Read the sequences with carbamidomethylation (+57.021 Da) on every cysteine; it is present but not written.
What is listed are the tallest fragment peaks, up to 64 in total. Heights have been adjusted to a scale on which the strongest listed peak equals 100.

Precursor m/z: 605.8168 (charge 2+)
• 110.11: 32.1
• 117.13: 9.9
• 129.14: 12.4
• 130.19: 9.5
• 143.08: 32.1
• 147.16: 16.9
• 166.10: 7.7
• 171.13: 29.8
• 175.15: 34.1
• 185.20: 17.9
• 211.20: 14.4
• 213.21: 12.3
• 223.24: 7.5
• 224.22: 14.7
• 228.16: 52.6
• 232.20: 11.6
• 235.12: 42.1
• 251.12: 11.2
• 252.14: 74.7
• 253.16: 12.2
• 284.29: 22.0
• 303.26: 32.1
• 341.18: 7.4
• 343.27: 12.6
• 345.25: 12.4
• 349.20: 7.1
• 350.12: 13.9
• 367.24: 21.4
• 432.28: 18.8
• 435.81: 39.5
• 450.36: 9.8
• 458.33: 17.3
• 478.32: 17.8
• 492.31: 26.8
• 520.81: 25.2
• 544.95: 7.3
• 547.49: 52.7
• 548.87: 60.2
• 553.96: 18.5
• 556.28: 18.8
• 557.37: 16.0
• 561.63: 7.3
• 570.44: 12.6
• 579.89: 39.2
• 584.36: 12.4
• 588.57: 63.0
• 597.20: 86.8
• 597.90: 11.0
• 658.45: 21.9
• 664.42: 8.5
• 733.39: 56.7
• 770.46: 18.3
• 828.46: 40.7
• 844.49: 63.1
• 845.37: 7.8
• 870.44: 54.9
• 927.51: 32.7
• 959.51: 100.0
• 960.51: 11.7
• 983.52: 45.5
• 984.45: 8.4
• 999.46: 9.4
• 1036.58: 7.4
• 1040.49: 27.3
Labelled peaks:
ion	m/z
y1	175.15
y2	303.26
y3	432.28
y5	733.39
y5++	367.24
y6	870.44
y6++	435.81
y7	983.52
y7++	492.31
y8++	556.28
b2	228.16
b3	341.18
b4	478.32
b5	664.42
b8	1036.58
b2-NH3	211.20
y4 or y8-H2O++	547.49
prec-H2O++	597.20
imm H	110.11
y7 13C	984.45
Top candidate: VQLHWDEKR (strong)
Mods: none
Theoretical neutral mass: 1209.6255 Da
Precursor mass error: -5.3 ppm
Share of listed intensity explained: 38%
Bond coverage: 8 of 8
Precursor neutral mass: 1209.619 Da
Stretches of unproven order: none

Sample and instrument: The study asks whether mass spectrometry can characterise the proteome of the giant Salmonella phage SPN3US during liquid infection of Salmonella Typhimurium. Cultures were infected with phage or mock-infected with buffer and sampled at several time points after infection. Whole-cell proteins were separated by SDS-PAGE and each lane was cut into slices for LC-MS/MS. Sample details: organism: Salmonella enterica serovar Typhimurium; material: cells; medium: M9CA medium with glucose. Proteins were proteolysed with trypsin. Run on Orbitrap Fusion Lumos. The fragment scans are low resolution (about ±0.5 m/z).